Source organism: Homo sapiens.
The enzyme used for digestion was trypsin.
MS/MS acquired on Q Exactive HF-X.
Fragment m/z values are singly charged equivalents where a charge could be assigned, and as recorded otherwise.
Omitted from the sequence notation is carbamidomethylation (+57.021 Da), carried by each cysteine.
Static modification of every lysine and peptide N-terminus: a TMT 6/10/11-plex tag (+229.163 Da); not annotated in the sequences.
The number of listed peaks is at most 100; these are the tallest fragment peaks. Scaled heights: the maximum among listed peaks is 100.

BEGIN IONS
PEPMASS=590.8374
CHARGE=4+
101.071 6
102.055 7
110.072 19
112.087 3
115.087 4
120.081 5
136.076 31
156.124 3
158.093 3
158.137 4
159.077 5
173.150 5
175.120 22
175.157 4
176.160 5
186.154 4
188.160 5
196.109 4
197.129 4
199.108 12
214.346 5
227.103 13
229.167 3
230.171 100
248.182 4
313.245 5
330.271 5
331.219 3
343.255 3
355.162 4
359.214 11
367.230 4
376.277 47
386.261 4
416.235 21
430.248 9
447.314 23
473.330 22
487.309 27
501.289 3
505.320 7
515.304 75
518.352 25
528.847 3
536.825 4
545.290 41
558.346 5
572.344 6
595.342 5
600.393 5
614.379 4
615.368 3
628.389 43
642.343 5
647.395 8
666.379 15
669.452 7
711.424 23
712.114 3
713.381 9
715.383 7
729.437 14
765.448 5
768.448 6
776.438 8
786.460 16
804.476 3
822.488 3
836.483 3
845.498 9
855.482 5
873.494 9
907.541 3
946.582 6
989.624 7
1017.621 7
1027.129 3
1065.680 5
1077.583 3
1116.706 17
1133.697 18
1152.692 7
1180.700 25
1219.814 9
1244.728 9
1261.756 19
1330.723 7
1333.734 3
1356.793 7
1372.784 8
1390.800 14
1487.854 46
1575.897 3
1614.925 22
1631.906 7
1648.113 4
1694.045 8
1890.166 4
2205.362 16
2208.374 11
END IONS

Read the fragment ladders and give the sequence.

For the precursor at m/z 590.8374 in charge state 4+, the neutral mass is 2359.320 Da.

y series read C-terminus first; origin at water plus a proton (19.018):
y1 376.277: +357.259 = K(+229.16)
y2 447.314: +71.037 = A
y3 518.352: +71.038 = A
y4 647.395: +129.043 = E
y5 776.438: +129.043 = E
y6 1133.697: +357.259 = K(+229.16)
y7 1261.756: +128.059 = Q
y8 1390.800: +129.044 = E
y9 1487.854: +97.054 = P
y11 1631.906: +144.052 = a gap (could be G + S, in either order)
How far from the last y ion to MH+? 728.42 = residues left unassigned

We read the b series from the N-terminus, starting from a proton (1.007):
b1 359.214: +358.207 = E with the terminal +229.16
b2 416.235: +57.021 = G
b3 515.304: +99.069 = V
b4 628.389: +113.085 = L/I
b5 729.437: +101.048 = T
b6 786.460: +57.023 = G
b7 873.494: +87.034 = S

Matched peptide: EGVLTGSPEQKEEAAK. Calculated mass: 2359.320 Da. The mass differences alone cannot distinguish L from I.

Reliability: 0.99
Explained peaks:
y1 +K 376.277
y2 +A 447.314
y3 +A 518.352
y4 +E 647.395
y5 +E 776.438
y6 +K 1133.697
y7 +Q 1261.756
y8 +E 1390.800
y9 +P 1487.854
y11 +GS 1631.906
y15^4 501.289
b1 +E 359.214
b2 +G 416.235
b3 +V 515.304
b4 +L 628.389
b5 +T 729.437
b6 +G 786.460
b7 +S 873.494
y6-H2O^2 558.346
y7-NH3 1244.728
y8-H2O 1372.784
b5-H2O 711.424
b6-H2O 768.448
b7-H2O 855.482
a1 331.219
a3 487.309
a4 600.393
a7 845.498
int(TG) 159.077
int(PE-CO) 199.108
int(PE) 227.103
int(PEQ) 355.162
int(EQK) 615.368
imm(Q) 101.071
imm(E) 102.055
cleaved tag 230.171